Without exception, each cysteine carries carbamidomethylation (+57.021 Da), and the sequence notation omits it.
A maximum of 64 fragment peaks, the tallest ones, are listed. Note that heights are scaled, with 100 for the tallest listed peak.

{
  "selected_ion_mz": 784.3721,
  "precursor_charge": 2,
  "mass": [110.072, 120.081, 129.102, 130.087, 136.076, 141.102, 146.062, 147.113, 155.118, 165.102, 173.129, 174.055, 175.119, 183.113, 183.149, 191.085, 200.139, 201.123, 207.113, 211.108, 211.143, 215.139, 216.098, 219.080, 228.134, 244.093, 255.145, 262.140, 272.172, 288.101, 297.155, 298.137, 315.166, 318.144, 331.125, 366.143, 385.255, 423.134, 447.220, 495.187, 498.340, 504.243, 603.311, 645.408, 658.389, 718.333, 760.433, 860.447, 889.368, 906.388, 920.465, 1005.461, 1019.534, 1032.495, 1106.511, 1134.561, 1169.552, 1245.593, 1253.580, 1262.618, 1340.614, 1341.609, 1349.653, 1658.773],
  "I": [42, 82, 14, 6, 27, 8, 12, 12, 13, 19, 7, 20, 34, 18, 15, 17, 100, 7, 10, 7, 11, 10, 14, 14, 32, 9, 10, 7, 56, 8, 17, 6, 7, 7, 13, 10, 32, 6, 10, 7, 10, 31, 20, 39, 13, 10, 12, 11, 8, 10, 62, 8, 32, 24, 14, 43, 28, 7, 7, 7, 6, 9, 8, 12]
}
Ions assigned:
| m/z | ion |
|---|---|
| 175.119 | y1 +R |
| 272.172 | y2 +P |
| 385.255 | y3 +L |
| 498.340 | y4 +I |
| 645.408 | y5 +F |
| 760.433 | y6 +D |
| 920.465 | y7 +C |
| 1019.534 | y8 +V |
| 1134.561 | y9 +D |
| 1262.618 | y10 +Q |
| 1349.653 | y11 +S |
| 219.080 | b2 +MS |
| 255.145 | y2-NH3 |
| 1245.593 | y10-NH3 |
| 288.101 | b3-H2O |
| 191.085 | a2 |
| 331.125 | int(SQD) |
| 423.134 | int(CDF) |
| 120.081 | imm(F) |
Rank 1: MSSQDVCDFILPR
Conf.: probable, 90%
Formula: C66H106N18O22S2; Theoretical neutral mass: 1566.7170 Da; Error: +8.0 ppm; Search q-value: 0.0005; Observed mass: 1566.730 Da; Order not fixed by the main ion series: M1-S2

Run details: Species in the dataset: Spodoptera frugiperda and Trichoplusia ni. Sample details: strain: Sf21; material: cells; extract: tryptic peptides, high pH reversed-phase prefractionated; method: MaxQuant Andromeda peak list, HCD FTMS. Protease for the digest: trypsin. Fragment m/z values are singly charged equivalents where a charge could be assigned, and as recorded otherwise.